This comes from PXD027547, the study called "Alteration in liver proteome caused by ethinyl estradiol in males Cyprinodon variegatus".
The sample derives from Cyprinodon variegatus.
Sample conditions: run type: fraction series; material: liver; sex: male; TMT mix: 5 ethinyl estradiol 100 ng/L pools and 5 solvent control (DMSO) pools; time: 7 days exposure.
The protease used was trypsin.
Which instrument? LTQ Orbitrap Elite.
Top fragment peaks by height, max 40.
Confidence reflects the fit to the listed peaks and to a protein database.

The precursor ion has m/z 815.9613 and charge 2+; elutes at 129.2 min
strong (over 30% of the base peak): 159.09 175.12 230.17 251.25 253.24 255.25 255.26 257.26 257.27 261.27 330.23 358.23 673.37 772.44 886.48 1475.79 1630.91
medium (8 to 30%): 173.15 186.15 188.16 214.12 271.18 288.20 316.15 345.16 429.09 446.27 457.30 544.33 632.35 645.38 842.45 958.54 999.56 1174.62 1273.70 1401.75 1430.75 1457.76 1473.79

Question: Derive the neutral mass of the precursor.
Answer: It comes to 1629.908 Da, via (m/z − 1.00728) × 2.

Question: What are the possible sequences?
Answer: [+229.1629]-QVSEVNLWGTIR [99%]

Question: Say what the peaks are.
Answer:
- 159.09: imm. W
- 175.12: y1+
- 230.17: intact tag
- 271.18: y2-NH3+
- 288.20: y2+
- 316.15: int. VSE
- 330.23: a1+
- 345.16: int. WGT
- 358.23: b1+
- 446.27: y4+
- 457.30: b2+
- 544.33: b3+
- 632.35: y5+
- 645.38: a4+
- 673.37: b4+
- 772.44: b5+
- 842.45: y7-NH3+
- 886.48: b6+
- 958.54: y8+
- 999.56: b7+
- 1174.62: y10+
- 1273.70: y11+
- 1630.91: precursor+

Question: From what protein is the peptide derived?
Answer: 3-hydroxybutyrate dehydrogenase, type 1 (A0A3Q2ECZ2), residues 182 to 193; the same sequence is also encoded elsewhere (other genes: 1).

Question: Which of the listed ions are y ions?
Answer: y1, y2, y4, y5, y8, y10 and y11.

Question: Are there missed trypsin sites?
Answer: No, none.

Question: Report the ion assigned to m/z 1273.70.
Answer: At m/z 1273.70 the ion is y11+, which denotes the last 11 residues (VSEVNLWGTIR), charge 1+.